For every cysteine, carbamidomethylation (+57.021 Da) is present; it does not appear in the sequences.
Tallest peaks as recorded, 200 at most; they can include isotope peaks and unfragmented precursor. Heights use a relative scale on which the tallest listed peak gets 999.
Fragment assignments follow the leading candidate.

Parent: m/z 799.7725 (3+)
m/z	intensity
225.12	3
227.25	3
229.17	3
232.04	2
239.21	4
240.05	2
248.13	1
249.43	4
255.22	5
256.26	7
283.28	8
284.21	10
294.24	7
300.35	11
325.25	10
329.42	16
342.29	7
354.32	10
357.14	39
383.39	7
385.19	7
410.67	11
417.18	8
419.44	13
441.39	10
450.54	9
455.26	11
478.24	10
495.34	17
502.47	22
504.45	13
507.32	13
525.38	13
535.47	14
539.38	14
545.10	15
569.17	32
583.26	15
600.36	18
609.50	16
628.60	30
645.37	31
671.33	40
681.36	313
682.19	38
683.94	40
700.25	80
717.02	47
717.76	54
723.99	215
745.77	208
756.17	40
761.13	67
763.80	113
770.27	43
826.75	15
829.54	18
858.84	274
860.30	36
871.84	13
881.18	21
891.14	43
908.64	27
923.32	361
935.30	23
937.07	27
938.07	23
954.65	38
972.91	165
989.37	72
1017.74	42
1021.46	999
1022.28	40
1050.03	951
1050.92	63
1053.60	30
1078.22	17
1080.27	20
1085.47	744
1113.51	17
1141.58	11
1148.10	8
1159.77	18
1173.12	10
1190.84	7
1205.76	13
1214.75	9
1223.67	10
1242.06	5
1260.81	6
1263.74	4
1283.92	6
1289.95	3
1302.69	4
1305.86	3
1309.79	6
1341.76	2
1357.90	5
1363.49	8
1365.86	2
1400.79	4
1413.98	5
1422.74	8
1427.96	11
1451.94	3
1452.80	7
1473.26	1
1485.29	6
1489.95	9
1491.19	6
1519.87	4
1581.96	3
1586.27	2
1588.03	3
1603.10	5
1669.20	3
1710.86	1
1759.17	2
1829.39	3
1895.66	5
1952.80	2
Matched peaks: [(502.47, "y4"), (717.02, "y12^2+"), (745.77, "y13^2+"), (858.84, "y15^2+"), (923.32, "y16^2+"), (972.91, "y17^2+"), (1021.46, "y18^2+"), (681.36, "y18^3+"), (1050.03, "y19^2+"), (700.25, "y19^3+"), (1085.47, "y20^2+"), (723.99, "y20^3+"), (357.14, "b4"), (908.64, "b9")]
Peptide: N(+0.98)LAGPVEIIGNIM(+15.99)EISNLLNKK [35%] / NLAGPVEIIGN(+0.98)IM(+15.99)EISNLLNKK [30%] / NLAGPVEIIGNIM(+15.99)EISN(+0.98)LLNKK [15%] / NLAGPVEIIGNIM(+15.99)EISNLLN(+0.98)KK [5%] / none of these [15%]
Precursor neutral mass: 2396.296 Da

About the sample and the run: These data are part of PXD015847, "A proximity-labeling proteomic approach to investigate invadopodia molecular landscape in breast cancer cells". The sample analysed here came from Homo sapiens. Sample details: strain: MDA-MB-231; material: cells; extract: avidin pulldown of biotinylated proteins. Enzymatic digestion was performed using trypsin. Instrument | LTQ Orbitrap Velos. MS2 resolution: low (0.5 m/z tolerance).